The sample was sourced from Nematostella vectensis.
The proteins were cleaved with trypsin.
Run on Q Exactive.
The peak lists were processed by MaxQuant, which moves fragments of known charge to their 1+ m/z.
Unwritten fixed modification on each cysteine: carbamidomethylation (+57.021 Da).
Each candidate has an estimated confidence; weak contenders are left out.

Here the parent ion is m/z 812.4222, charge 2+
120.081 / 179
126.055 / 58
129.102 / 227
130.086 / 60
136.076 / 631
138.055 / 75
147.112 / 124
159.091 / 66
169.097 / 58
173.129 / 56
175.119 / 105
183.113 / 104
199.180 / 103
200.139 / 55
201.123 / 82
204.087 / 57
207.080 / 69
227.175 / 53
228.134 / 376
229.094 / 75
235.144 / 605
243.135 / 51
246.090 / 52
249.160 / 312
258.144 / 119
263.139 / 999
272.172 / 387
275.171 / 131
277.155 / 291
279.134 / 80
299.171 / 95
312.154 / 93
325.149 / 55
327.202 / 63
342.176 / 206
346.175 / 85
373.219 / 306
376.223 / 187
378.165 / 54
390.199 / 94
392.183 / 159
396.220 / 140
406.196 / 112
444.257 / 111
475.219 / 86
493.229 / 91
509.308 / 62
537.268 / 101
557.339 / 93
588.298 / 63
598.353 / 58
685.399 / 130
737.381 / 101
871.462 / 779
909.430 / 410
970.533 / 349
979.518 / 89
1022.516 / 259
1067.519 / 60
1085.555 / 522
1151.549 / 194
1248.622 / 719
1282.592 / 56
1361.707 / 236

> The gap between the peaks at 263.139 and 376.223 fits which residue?
Difference 113.084, in line with leucine or isoleucine (L/I) (residue mass 113.084).

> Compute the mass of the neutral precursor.
The calculation (m/z − 1.00728) × 2 returns 1622.830 Da.

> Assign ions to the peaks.
263.14 is b2 | 871.46 is y8 | 1248.62 is y11 | 136.08 is imm. Y | 235.14 is a2 | 1085.56 is y10 | 272.17 is y2 | 970.53 is y9 | 249.16 is internal YI-CO | 373.22 is y3 | 277.16 is internal YI | 1361.71 is y12 | 376.22 is b3 | 392.18 is internal IYD | 685.40 is y6 | 444.26 is y4 | 175.12 is y1 | 557.34 is y5 | 378.17 is internal YDV

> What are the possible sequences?
VYIYDVGEQLATPR
Match probability: 0.99
Competing matches: none

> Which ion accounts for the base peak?
m/z 263.139 corresponds to b2, i.e. the first 2 residues (VY), charge 1+.